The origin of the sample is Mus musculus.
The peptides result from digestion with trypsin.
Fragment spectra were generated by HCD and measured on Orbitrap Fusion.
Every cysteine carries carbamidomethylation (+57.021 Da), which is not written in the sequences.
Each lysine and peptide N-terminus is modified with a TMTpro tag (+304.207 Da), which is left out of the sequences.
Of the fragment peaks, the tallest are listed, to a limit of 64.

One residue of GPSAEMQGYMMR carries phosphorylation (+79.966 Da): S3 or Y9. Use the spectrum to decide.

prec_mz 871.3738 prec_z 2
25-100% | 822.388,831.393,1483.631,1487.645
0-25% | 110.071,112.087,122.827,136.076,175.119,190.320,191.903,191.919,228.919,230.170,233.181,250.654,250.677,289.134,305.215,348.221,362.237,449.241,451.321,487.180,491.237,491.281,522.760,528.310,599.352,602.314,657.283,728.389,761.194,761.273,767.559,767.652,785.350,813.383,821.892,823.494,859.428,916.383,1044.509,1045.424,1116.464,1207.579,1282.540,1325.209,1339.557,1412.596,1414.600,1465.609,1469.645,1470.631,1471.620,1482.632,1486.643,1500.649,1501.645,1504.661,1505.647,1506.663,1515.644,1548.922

It sits on S3: GPS[Phospho]AEMQGYMMR. Ion evidence (y(5) at 657.283, y(7) at 916.383 and y(9) at 1116.464) fits S3, not Y9.

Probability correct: 0.99
Explained peaks: imm. R-17 at 112.087; imm. Y at 136.076; y(1) at 175.119; y(2)-17 at 289.134; cleaved tag at 305.215; b(1) at 362.237; b(3)-98 at 528.310; b(4)-98 at 599.352; y(5) at 657.283; b(5)-98 at 728.389; y(6) at 785.350; prec-98^2+ at 822.388; b(6)-98 at 859.428; y(7) at 916.383; b(8)-98 at 1044.509; y(8) at 1045.424; y(9) at 1116.464; b(9)-98 at 1207.579; y(11)-98 at 1282.540; b(11)-98 at 1469.645